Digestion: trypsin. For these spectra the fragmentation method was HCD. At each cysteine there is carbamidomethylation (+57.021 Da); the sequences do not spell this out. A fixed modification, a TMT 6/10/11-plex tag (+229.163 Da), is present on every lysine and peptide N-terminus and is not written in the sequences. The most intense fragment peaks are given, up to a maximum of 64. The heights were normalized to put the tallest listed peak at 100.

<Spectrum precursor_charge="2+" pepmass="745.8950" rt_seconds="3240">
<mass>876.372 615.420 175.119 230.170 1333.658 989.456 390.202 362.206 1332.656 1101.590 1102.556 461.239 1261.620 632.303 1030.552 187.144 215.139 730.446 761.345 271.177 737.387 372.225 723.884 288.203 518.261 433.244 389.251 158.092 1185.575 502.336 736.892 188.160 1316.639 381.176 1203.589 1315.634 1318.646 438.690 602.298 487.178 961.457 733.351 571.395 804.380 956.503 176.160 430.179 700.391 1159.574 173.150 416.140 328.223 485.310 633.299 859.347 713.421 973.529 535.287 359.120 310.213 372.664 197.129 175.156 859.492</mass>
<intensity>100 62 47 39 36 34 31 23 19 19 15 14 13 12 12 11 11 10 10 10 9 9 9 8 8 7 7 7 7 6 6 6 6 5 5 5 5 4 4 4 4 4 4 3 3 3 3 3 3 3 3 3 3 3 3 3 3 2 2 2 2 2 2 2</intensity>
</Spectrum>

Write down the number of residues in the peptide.
It contains 11 residues.

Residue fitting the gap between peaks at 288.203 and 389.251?
gap=101.048; residue=threonine (T); residue mass=101.048

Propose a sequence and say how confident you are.
CAGNEDIITLR, near certain

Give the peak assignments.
[(876.372, "b6"), (615.420, "y5"), (175.119, "y1"), (230.170, "whole tag"), (989.456, "b7"), (390.202, "b1"), (362.206, "a1"), (1101.590, "y10"), (461.239, "b2"), (632.303, "b4"), (1030.552, "y9"), (187.144, "int(IT-CO)"), (215.139, "int(IT)"), (730.446, "y6"), (761.345, "b5"), (271.177, "y2-NH3"), (737.387, "precursor-NH3++"), (372.225, "y3-NH3"), (288.203, "y2"), (518.261, "b3"), (433.244, "a2"), (389.251, "y3"), (158.092, "y1-NH3"), (1185.575, "b9-H2O"), (502.336, "y4"), (736.892, "precursor-H2O++"), (1203.589, "b9"), (961.457, "a7"), (733.351, "a5"), (956.503, "y8-NH3"), (416.140, "int(GNED)"), (328.223, "int(IIT)"), (485.310, "y4-NH3"), (859.347, "b6-NH3"), (713.421, "y6-NH3"), (973.529, "y8"), (359.120, "int(NED)"), (310.213, "int(IIT-H2O)"), (197.129, "int(IT-H2O)"), (859.492, "y7")]

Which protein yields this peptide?
Proliferating cell nuclear antigen (PCNA, P12004, Homo sapiens), residues 81 to 91; it is shared, with other genes numbering 1.